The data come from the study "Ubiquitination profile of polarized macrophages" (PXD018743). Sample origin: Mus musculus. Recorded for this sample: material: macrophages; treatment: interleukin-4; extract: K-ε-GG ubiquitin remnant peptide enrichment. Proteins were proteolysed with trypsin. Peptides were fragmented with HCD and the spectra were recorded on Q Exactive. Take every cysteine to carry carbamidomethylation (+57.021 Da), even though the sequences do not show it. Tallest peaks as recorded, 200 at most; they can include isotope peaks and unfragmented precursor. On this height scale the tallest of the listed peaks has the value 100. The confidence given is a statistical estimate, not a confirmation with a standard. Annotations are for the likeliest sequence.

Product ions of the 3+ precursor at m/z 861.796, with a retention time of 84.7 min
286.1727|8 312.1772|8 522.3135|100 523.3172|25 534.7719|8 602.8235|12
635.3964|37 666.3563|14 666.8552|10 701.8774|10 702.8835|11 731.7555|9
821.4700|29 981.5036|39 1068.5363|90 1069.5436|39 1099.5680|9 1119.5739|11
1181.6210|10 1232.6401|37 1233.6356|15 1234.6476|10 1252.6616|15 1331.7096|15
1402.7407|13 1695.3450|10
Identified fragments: 312.1772: y2 +HR | 522.3135: y4 +PL | 635.3964: y5 +L | 821.4700: y6 +W | 981.5036: y7 +C | 1068.5363: y8 +S | 534.7719: y8^2 | 1181.6210: y9 +L | 1252.6616: y10 +A | 286.1727: b3 +TAL | 1232.6401: b12 | 1331.7096: b13 +V | 666.3563: b13^2 | 1402.7407: b14 +A | 701.8774: b14^2 | 523.3172: y4 iso1 | 666.8552: b13^2 iso1 | 1069.5436: y8 iso1 | 1233.6356: b12 iso1 | 1234.6476: b12 iso2
Best candidate: TALTCPHPLAGIVALSCWLPLHR
Assignment confidence: very strong
Mods: only the fixed ones; Chemical formula: C117H187N33O29S2; Monoisotopic mass: 2582.3614 Da; Bonds covered: 10 of 22; Protein: Acyl-protein thioesterase 2 (Lypla2, Q9WTL7); Peptide ends: one end was not made by the enzyme; Residues the ladder does not order: T1-L3, T4-I12, P20-L21, H22-R23